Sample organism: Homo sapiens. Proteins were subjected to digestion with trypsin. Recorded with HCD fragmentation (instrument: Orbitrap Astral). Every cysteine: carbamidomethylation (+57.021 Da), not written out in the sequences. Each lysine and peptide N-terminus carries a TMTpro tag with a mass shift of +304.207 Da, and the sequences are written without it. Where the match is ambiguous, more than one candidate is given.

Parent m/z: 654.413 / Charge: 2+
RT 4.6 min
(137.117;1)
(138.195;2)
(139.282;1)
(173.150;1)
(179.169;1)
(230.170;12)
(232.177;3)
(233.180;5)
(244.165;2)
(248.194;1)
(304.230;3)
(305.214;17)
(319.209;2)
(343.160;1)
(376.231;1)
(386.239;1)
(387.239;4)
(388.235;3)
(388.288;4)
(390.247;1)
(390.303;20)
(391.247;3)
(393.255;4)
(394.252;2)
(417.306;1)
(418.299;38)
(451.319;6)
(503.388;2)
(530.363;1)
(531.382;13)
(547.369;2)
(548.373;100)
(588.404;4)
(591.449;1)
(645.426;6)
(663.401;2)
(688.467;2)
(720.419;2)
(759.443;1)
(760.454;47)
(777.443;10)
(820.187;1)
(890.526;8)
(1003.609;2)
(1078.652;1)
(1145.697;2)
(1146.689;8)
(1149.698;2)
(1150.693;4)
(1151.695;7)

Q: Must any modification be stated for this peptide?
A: Modifications to report: none.

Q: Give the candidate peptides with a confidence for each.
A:
  IIGGDPK (prob. 99%)

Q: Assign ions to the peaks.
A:
- y1, 451.319
- y2, 548.373
- y3, 663.401
- y4, 720.419
- y5, 777.443
- y6, 890.526
- b1, 418.299
- b2, 531.382
- b3, 588.404
- b4, 645.426
- b5, 760.454
- y2-H2O, 530.363
- a1, 390.303
- a2, 503.388
- int(IGGD), 343.160
- cleaved tag, 305.214

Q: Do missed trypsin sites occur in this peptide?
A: Zero missed sites.

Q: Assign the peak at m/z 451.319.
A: m/z 451.319 corresponds to y1, i.e. the last residue (K), charge 1+.